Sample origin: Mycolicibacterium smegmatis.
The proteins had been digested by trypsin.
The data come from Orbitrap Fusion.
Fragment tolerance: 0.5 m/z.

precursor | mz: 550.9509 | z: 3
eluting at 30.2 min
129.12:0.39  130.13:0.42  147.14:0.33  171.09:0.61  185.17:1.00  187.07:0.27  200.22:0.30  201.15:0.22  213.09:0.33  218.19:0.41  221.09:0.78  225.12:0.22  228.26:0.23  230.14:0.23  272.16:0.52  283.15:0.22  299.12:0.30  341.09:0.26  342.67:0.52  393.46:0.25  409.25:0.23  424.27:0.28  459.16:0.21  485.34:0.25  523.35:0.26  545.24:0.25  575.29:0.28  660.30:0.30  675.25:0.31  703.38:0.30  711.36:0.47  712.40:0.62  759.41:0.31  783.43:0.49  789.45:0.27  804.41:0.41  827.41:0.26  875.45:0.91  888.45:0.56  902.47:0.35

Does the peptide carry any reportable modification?
Negative.

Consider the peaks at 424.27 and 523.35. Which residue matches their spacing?
The distance between the peaks is 99.08, which fits the residue mass of valine (V), 99.07.

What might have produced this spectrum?
RPVAVMGLDSDTHPR 99%

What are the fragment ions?
129.12 → a1
272.16 → y2
409.25 → y3
424.27 → b4
523.35 → b5
545.24 → parent-H2O+++
711.36 → b7
712.40 → y6
827.41 → y7

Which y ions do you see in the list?
y2, y3, y6 and y7.